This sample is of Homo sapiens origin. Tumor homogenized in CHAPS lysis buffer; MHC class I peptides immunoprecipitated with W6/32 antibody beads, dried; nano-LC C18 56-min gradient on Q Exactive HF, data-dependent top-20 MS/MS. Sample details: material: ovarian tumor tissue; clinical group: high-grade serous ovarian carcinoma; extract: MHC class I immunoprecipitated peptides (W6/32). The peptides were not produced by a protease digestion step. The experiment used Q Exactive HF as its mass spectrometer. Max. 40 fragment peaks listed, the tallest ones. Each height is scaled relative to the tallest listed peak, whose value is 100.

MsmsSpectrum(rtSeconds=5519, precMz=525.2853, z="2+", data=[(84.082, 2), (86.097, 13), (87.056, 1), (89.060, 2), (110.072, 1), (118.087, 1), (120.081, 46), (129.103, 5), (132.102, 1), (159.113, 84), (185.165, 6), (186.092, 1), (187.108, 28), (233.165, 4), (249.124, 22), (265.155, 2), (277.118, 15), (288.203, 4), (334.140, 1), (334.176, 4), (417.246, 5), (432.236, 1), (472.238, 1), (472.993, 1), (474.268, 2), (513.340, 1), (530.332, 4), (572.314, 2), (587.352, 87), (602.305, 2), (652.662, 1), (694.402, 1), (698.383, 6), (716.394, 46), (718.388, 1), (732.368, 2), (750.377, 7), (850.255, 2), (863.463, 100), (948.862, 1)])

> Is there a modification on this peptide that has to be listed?
The answer is no.

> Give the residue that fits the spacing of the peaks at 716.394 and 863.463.
Here the gap is 147.069, a match for phenylalanine (F) with its residue mass of 147.068.

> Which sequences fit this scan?
* SVFEGLERL | 99%

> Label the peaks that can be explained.
immonium L/I at 86.097, immonium F at 120.081, y1 at 132.102, a2 at 159.113, b2 at 187.108, internal FE-CO at 249.124, internal FE at 277.118, y2 at 288.203, internal FEG at 334.140, b3 at 334.176, y3 at 417.246, y7 2+ at 432.236, y4 at 530.332, y5 at 587.352, y6-H2O at 698.383, y6 at 716.394, y7 at 863.463

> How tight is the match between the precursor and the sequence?
The m/z calculates to 525.2849, so the error is +0.7 ppm.

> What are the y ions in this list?
y1, y2, y3, y4, y5, y6 and y7.